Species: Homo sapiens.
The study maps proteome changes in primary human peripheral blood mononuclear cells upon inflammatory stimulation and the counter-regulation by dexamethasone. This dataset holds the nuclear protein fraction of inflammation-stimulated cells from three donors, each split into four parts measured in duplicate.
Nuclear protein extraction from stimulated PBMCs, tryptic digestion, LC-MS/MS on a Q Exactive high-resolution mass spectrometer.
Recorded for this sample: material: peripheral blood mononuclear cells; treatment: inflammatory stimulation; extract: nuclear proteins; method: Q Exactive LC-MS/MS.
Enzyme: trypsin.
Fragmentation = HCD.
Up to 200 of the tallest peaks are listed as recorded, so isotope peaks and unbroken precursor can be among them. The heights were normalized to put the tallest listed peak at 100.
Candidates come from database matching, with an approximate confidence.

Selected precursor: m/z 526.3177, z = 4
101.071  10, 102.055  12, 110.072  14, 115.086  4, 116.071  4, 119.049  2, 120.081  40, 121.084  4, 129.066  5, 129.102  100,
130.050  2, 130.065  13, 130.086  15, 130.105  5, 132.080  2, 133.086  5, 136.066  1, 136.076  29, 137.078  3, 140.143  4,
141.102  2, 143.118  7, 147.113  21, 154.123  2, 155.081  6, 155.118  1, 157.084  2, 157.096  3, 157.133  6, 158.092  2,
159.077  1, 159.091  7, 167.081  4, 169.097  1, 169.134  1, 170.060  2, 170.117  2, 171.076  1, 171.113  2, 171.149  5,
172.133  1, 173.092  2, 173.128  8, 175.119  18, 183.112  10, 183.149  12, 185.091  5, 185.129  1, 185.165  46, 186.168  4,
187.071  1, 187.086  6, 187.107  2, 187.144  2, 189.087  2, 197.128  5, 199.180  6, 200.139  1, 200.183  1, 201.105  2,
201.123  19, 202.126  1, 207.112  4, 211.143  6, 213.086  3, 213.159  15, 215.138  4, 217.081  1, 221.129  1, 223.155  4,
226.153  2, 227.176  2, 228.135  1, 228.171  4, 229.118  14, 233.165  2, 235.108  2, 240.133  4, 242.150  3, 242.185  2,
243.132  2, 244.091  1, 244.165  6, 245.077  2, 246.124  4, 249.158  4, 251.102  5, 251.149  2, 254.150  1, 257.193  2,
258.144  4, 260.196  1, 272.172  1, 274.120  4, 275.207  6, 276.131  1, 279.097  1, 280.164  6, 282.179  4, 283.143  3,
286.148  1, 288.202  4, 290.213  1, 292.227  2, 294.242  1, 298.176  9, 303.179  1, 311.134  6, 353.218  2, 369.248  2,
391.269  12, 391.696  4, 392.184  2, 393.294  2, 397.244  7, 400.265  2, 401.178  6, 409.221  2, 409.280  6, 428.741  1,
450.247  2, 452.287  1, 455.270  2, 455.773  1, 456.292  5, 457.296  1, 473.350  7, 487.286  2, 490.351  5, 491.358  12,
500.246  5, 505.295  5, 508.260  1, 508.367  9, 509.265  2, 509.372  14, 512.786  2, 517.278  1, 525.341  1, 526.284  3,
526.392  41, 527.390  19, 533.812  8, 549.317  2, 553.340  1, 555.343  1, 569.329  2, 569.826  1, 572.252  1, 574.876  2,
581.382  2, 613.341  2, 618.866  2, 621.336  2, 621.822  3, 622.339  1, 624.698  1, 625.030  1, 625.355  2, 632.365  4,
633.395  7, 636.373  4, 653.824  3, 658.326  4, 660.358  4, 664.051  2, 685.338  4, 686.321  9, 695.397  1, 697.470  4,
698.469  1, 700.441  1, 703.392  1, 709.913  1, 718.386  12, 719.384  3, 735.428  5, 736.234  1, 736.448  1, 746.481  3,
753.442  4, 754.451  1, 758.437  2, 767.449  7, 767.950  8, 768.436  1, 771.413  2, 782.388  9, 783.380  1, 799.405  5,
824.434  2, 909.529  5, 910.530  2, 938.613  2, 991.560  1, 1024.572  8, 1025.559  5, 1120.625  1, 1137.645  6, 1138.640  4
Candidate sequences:
* LVEVKPSLVIDYLKTEKK, probability 0.99
Chemical formula: C98H168N22O28 | Monoisotopic mass: 2101.2398 Da | From protein: Protein mono-ADP-ribosyltransferase PARP14 (PARP14, Q460N5) | Location: 674-691 | Observed mass: 2101.242 Da
Fragment matches: 147.113 -> y(1); 275.207 -> y(2); 505.295 -> y(4); 633.395 -> y(5); 746.481 -> y(6); 909.529 -> y(7); 455.270 -> y(7)++; 1024.572 -> y(8); 512.786 -> y(8)++; 1137.645 -> y(9); 569.329 -> y(9)++; 618.866 -> y(10)++; 767.449 -> y(13)++; 213.159 -> b(2); 753.442 -> b(7); 735.428 -> b(13)++; 129.102 -> y(1)-H2O; 130.086 -> y(1)-NH3; 487.286 -> y(4)-H2O; 1120.625 -> y(9)-NH3; 709.913 -> y(12)-H2O++; 758.437 -> y(13)-H2O++; 185.165 -> a(2); 280.164 -> internal-PSL-H2O; 298.176 -> internal-PSL; 397.244 -> internal-PSLV; 625.355 -> internal-PSLVID; 102.055 -> imm. E; 136.076 -> imm. Y; 137.078 -> imm. Y isotope; 186.168 -> a(2) isotope; 455.773 -> y(7)++ isotope; 569.826 -> y(9)++ isotope; 754.451 -> b(7) isotope; 767.950 -> y(13)++ isotope; 910.530 -> y(7) isotope; 1138.640 -> y(9) isotope